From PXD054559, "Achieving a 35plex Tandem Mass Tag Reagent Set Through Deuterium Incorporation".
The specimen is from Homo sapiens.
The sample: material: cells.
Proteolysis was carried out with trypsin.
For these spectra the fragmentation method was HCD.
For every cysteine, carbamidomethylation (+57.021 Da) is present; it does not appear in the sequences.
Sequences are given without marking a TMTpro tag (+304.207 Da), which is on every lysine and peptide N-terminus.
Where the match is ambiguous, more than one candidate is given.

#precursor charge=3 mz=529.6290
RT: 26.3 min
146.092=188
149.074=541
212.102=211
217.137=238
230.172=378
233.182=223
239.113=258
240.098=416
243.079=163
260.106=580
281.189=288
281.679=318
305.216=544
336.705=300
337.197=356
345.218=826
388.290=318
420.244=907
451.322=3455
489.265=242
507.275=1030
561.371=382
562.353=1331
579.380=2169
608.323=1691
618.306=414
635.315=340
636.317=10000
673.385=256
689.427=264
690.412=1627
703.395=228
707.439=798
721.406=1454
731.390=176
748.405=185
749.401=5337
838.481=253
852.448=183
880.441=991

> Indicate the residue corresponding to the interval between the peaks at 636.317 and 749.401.
A residue mass of 113.084, that of leucine or isoleucine (L/I), matches the observed gap of 113.084.

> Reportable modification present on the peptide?
No, none.

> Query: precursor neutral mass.
By the relation M = (m/z − 1.00728) × 3, M is 1585.865 Da.

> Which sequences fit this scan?
DSEIMQQK
Assignment confidence: 99%

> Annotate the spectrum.
- 451.322: y1
- 579.380: y2
- 707.439: y3
- 838.481: y4
- 420.244: b1
- 507.275: b2
- 636.317: b3
- 749.401: b4
- 880.441: b5
- 561.371: y2-H2O
- 562.353: y2-NH3
- 281.679: y2-NH3^2
- 689.427: y3-H2O
- 690.412: y3-NH3
- 489.265: b2-H2O
- 618.306: b3-H2O
- 731.390: b4-H2O
- 608.323: a3
- 721.406: a4
- 852.448: a5
- 260.106: internal-MQ
- 305.216: tag ion

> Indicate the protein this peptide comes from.
Small EDRK-rich factor 2 (SERF2, P84101), residues 40 to 47.

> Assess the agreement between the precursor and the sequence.
theoretical_mz=529.6283; error=+1.3 ppm.

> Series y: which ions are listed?
y1, y2, y3 and y4.